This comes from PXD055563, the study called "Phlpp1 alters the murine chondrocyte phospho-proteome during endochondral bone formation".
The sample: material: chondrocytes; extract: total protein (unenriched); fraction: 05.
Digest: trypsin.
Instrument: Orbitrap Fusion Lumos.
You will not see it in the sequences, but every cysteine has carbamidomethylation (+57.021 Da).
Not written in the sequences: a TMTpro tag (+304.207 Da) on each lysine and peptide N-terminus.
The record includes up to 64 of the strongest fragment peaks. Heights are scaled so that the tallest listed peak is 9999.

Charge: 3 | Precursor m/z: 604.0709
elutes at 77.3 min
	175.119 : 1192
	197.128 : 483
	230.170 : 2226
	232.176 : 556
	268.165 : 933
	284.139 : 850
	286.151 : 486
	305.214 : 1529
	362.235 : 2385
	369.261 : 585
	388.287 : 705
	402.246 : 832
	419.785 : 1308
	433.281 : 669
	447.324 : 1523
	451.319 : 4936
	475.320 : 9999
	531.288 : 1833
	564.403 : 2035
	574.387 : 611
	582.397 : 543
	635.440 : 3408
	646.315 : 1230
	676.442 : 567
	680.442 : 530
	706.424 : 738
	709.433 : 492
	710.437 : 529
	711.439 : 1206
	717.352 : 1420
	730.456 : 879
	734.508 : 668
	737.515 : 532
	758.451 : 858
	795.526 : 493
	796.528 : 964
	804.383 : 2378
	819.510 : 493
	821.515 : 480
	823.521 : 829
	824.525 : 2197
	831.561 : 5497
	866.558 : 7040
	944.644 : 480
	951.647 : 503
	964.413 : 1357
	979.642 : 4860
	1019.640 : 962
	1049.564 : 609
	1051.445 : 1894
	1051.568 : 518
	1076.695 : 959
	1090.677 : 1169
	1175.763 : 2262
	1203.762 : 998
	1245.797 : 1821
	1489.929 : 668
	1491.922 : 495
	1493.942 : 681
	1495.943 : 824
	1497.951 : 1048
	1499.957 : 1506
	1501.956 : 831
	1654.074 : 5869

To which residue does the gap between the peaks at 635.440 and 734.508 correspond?
gap=99.068; residue=valine (V); residue mass=99.068

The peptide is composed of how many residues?
8 amino acid residues.

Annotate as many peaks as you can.
y1 +K: 451.319
y2 +I: 564.403
y3 +A: 635.440
y4 +V: 734.508
y5 +P: 831.561
y6 +I: 944.644
b1 +K: 737.515
b1++: 369.261
b2 +E: 866.558
b3 +I: 979.642
b4 +P: 1076.695
b5 +V: 1175.763
b7++ +AI: 680.442
a3: 951.647
int PVA: 268.165
whole tag: 305.214

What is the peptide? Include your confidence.
* KEIPVAIK - 99%
Further peaks fit a co-eluting peptide: GLPWSCSADEVQR, 3+, precursor 603.64. Ions: y1 175.119, y3 402.246, b2 475.320, y4 531.288, y5 646.315, y6 717.352, b4 758.451, y7 804.383, y8 964.413, y9 1051.445